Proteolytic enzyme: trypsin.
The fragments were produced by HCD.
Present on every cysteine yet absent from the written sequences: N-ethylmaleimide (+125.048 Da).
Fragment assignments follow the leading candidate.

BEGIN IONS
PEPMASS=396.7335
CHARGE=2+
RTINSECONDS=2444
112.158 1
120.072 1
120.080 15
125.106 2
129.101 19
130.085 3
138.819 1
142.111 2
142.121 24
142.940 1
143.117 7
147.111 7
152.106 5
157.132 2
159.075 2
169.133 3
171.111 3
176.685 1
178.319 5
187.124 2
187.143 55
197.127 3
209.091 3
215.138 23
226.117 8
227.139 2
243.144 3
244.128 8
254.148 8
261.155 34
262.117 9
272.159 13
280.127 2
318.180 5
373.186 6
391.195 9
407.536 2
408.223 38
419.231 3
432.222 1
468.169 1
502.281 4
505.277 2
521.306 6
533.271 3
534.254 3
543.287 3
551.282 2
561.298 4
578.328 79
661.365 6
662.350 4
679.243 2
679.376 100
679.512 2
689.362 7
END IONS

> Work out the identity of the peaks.
- y6+, 679.376
- y5+, 578.328
- a2+, 187.143
- y3+, 408.223
- y2+, 261.155
- b2+, 215.138
- y1-H2O+, 129.101
- imm. F, 120.080
- b3+, 272.159
- y3-NH3+, 391.195
- int. FN, 262.117
- y2-NH3+, 244.128
- b3-H2O+, 254.148
- int. GI-CO, 143.117
- y1+, 147.111
- y6-H2O+, 661.365
- y4+, 521.306
- int. GIF, 318.180
- y5-NH3+, 561.298
- y6-NH3+, 662.350
- int. GI, 171.111
- b2-H2O+, 197.127
- y1-NH3+, 130.085
- y2-H2O+, 243.144
- int. TG, 159.075
- int. GIFN, 432.222

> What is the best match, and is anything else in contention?
ITGIFNK (99%)